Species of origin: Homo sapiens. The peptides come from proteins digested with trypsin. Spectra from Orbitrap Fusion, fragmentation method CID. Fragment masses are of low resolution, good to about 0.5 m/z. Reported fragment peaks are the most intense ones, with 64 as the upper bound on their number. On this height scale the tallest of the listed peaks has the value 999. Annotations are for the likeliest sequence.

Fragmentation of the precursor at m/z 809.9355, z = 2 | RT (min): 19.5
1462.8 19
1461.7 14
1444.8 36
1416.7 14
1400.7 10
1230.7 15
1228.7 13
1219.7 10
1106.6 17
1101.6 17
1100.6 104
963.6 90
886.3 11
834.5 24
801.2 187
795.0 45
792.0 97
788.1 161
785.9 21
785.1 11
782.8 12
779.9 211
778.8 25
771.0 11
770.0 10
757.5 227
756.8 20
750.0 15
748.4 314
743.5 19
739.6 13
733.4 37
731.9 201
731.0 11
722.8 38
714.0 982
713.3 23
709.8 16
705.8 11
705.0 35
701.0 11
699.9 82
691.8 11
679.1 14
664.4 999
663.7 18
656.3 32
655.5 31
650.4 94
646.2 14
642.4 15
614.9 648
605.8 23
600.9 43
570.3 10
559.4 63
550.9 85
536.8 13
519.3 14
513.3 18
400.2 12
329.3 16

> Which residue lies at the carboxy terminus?
Serine [S].

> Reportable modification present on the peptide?
Yes. Modification entry: a TMT 6/10/11-plex tag on the N-terminus.

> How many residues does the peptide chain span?
A total of 13 residues.

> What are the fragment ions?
{"b8^2+": 550.9, "b9^2+": 614.9, "y6": 656.3, "b10^2+": 664.4, "b11^2+": 714.0, "b5": 733.4, "b12-18^2+": 748.4, "b12^2+": 757.5, "precursor-18^2+": 801.2, "b6": 834.5, "b7": 963.6, "b8": 1100.6, "b8 isotope": 1101.6}

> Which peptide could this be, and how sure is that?
[TMT6plex]-GILGYTEHQVVSS
ID confidence: 99%

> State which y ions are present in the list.
y6.

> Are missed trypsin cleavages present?
None.

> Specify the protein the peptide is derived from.
Glyceraldehyde-3-phosphate dehydrogenase (GAPDH, P04406), residues 272 to 284.